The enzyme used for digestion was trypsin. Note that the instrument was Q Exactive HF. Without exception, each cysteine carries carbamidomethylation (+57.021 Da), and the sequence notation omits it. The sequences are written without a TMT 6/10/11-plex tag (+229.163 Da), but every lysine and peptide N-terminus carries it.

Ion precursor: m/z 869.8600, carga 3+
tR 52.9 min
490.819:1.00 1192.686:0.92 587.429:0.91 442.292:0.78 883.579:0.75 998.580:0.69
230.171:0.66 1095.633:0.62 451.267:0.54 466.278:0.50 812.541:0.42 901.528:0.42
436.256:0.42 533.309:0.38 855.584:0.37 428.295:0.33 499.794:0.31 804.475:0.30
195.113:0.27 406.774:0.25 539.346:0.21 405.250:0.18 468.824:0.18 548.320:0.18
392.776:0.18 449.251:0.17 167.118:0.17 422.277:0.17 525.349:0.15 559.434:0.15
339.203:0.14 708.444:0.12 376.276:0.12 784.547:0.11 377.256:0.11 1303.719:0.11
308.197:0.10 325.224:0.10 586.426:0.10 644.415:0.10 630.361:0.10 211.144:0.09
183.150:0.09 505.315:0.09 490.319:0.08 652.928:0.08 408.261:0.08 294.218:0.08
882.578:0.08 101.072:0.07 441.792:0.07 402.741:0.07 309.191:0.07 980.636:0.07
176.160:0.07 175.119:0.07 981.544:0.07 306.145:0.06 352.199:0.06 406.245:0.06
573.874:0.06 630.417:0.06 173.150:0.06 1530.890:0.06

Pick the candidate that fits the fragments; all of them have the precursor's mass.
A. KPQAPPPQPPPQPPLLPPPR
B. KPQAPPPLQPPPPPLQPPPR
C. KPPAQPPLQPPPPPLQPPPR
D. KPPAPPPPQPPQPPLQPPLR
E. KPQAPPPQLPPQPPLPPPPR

B
Ion matches (b and y): 12 for A, 23 for B, 19 for C, 3 for D and 18 for E.

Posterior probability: 99%
Ion assignments: 490.819 = b5 2+ | 1192.686 = y11 | 587.429 = b1 | 442.292 = b4 2+ | 883.579 = b4 | 998.580 = y9 | 230.171 = cleaved tag | 1095.633 = y10 | 451.267 = y8 2+ | 466.278 = y4 | 812.541 = b3 | 901.528 = y8 | 436.256 = int(PPLQ) | 533.309 = int(PPPLQ) | 855.584 = a4 | 499.794 = y9 2+ | 804.475 = y7 | 195.113 = int(PP) | 406.774 = b3 2+ | 539.346 = b6 2+ | 405.250 = int(PPPL) | 548.320 = y10 2+ | 449.251 = y4-NH3 | 167.118 = int(PP-CO) | 559.434 = a1 | 339.203 = int(PLQ) | 708.444 = b9 2+ | 784.547 = a3 | 1303.719 = y12-NH3 | 308.197 = int(PPL) | 644.415 = b8 2+ | 630.361 = int(PPPLQP) | 211.144 = int(PL) | 183.150 = int(PL-CO) | 294.218 = b1 2+ | 101.072 = imm. Q | 402.741 = y7 2+ | 980.636 = b5 | 175.119 = y1 | 981.544 = y9-NH3 | 352.199 = y3-NH3 | 1530.890 = y14